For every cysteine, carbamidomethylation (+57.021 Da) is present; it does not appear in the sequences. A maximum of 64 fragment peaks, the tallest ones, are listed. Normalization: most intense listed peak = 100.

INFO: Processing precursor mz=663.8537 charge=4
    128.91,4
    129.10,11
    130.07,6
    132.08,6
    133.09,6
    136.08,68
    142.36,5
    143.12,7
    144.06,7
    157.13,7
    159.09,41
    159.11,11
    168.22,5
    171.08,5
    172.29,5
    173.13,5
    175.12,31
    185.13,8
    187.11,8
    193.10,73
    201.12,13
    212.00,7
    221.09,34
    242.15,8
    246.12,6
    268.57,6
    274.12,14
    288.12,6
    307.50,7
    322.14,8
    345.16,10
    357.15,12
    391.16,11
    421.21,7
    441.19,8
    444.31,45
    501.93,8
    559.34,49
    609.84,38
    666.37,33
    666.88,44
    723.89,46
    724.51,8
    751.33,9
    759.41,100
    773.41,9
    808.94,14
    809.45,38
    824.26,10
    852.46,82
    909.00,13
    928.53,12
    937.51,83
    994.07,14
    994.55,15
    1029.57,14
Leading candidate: GYTSWAIGLSVADLAESIMKN[Deamidated]LRR, high, 95%
Monoisotopic mass: 2651.3741 Da
Matched intensity: 81%
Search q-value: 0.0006
Species: Homo sapiens
Observed mass: 2651.386 Da
Peak labels:
175.12 y1
444.31 y3
559.34 y4
609.84 y10^2+
666.37 y11^2+
723.89 y12^2+
759.41 y13^2+
808.94 y14^2+
852.46 y15^2+
909.00 y16^2+
937.51 y17^2+
994.07 y18^2+
1029.57 y19^2+
221.09 b2
322.14 b3
391.16 b4-H2O
193.10 a2
157.13 internal AI-CO
159.11 internal SV-CO
173.13 internal LS-CO
185.13 internal AI
187.11 internal SV
201.12 internal LS
242.15 internal AIG
246.12 internal SW-CO
274.12 internal SW
288.12 internal AES
345.16 internal SWA
136.08 imm. Y
159.09 imm. W
666.88 y11^2+ isotope

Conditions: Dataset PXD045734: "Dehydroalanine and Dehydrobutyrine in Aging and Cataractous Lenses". Taxon: Homo sapiens. Conditions of this sample: material: lens fiber cells; extract: urea-insoluble fraction; lens region: inner nucleus. Protease: trypsin. Acquisition details: instrument Q Exactive, fragmentation HCD.